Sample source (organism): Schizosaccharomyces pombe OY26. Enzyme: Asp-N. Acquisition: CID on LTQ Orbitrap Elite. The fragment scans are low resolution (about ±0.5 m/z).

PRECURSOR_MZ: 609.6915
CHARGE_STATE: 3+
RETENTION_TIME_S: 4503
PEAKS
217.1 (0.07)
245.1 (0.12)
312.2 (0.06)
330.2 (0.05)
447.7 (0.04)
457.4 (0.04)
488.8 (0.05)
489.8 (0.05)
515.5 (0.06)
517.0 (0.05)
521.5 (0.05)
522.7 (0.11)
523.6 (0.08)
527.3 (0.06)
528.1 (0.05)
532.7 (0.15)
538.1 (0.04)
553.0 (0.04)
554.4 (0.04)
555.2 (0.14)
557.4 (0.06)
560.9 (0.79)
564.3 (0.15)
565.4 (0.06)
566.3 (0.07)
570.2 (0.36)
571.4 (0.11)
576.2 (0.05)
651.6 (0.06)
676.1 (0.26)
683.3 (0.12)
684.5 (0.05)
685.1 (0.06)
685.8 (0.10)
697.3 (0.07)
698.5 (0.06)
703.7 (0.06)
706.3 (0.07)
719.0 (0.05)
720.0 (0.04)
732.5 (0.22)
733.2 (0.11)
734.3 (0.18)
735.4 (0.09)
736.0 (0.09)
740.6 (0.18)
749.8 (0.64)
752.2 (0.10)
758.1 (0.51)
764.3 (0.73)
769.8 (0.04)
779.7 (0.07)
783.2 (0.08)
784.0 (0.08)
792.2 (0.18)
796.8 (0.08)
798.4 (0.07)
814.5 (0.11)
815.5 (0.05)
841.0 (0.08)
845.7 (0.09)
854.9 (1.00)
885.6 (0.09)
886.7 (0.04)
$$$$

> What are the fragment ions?
b16^2 (854.9), b14^2 (749.8), b16^3 (570.2), b14-H2O^2 (740.6), y15^2 (792.2), b15^3 (532.7), b2 (245.1), b7 (814.5), b12^2 (685.8), y9 (885.6), b16-H2O^2 (845.7), a2 (217.1), y6 (557.4), b9^2 (515.5), b7 iso1 (815.5), y9 iso1 (886.7)

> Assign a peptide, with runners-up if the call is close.
1) DELTKQVKSLKVGAPLT [confident, 99%]

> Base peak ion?
The peak at m/z 854.9 belongs to b16^2, i.e. the first 16 residues (DELTKQVKSLKVGAPL), charge 2+.

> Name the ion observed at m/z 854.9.
At m/z 854.9: b16^2, corresponding to the first 16 residues (DELTKQVKSLKVGAPL), charge 2+.

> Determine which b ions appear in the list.
b2, b7, b9, b12, b14, b15 and b16.